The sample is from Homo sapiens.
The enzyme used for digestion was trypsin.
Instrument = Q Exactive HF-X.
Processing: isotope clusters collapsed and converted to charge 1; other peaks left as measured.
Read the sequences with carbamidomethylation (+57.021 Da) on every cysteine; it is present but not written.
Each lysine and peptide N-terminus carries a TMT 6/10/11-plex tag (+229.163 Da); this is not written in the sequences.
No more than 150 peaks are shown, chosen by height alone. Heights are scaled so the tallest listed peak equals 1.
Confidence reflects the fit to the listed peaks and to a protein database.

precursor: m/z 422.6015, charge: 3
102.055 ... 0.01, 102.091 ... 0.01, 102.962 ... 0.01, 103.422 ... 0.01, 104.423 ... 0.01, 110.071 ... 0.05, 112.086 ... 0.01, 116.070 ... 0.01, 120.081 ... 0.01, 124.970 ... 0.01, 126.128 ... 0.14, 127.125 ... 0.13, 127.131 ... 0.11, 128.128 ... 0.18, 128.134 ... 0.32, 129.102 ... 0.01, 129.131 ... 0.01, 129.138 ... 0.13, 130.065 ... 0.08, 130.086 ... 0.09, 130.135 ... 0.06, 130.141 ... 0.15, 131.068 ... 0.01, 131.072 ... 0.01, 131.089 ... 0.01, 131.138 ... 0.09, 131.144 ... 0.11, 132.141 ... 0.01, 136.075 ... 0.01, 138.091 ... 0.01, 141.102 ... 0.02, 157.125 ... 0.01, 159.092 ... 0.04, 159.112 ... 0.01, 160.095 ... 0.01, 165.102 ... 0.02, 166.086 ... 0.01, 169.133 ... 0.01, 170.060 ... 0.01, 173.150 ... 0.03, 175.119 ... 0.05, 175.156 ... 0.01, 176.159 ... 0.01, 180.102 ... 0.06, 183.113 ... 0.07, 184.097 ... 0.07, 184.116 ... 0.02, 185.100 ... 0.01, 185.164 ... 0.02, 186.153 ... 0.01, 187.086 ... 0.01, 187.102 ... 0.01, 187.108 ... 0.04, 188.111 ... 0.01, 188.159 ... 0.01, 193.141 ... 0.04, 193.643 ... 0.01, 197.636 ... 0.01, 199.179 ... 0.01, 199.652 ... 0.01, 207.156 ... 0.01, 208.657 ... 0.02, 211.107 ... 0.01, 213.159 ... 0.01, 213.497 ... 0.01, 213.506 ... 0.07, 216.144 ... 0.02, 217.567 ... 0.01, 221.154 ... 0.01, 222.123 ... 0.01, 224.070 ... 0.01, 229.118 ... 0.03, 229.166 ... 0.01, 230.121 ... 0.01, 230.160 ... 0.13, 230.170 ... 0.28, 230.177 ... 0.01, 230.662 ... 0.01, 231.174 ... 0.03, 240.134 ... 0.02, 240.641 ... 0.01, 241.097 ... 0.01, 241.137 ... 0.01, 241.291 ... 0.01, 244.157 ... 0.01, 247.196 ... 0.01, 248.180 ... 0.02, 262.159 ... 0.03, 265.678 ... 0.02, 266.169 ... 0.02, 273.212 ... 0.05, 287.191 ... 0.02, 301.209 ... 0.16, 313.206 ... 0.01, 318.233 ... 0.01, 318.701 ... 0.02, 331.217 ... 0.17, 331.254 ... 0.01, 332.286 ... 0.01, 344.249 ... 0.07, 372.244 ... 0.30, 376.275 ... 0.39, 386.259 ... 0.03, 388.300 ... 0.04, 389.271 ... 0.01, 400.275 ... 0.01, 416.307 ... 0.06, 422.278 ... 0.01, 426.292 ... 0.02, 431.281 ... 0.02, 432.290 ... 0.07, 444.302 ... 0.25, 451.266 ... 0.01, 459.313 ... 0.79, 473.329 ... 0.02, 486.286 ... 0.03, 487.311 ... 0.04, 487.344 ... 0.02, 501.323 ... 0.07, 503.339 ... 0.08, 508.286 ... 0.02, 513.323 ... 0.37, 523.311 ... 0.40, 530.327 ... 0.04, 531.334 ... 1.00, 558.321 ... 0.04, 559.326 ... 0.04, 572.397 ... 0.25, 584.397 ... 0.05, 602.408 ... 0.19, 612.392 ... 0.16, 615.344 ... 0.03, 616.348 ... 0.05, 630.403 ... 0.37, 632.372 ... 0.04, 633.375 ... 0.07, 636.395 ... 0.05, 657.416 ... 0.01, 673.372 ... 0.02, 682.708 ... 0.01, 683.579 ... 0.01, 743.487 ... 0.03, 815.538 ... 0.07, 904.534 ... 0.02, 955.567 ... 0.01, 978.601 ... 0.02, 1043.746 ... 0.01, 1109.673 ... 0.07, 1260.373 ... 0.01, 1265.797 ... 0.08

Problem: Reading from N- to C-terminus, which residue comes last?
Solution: Lysine (K)

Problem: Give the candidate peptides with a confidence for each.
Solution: TISVIM[Oxidation]K
Conf.: secure, 99%

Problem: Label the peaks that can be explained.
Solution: 531.334 (b3+) | 459.313 (y2-CH4SO+) | 523.311 (y2+) | 376.275 (y1+) | 630.403 (b4+) | 513.323 (b3-H2O+) | 128.134 (reporter) | 230.170 (intact tag) | 444.302 (b2+) | 572.397 (y3-CH4SO+) | 602.408 (a4+) | 128.128 (reporter) | 331.217 (b1+) | 612.392 (b4-H2O+) | 130.141 (reporter) | 126.128 (reporter) | 129.138 (reporter) | 127.125 (reporter) | 230.160 (y2-CH4SO++) | 127.131 (reporter) | 131.144 (reporter) | 131.138 (reporter) | 1265.797 (precursor+) | 503.339 (a3+) | 130.135 (reporter) | 416.307 (a2+) | 636.395 (y3+) | 187.108 (int. SV) | 743.487 (b5+) | 231.174 (intact tag 13C) | 262.159 (y2++) | 318.701 (y3++) | 185.164 (int. VI-CO) | 426.292 (b2-H2O+) | 129.131 (reporter) | 188.111 (int. SV 13C) | 159.112 (int. SV-CO) | 230.662 (y2-CH4SO++ 13C) | 132.141 (reporter 13C) | 213.159 (int. VI)

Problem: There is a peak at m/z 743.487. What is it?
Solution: Ion: b5+. m/z: 743.487. Corresponds to the first 5 residues (TISVI), charge 1+.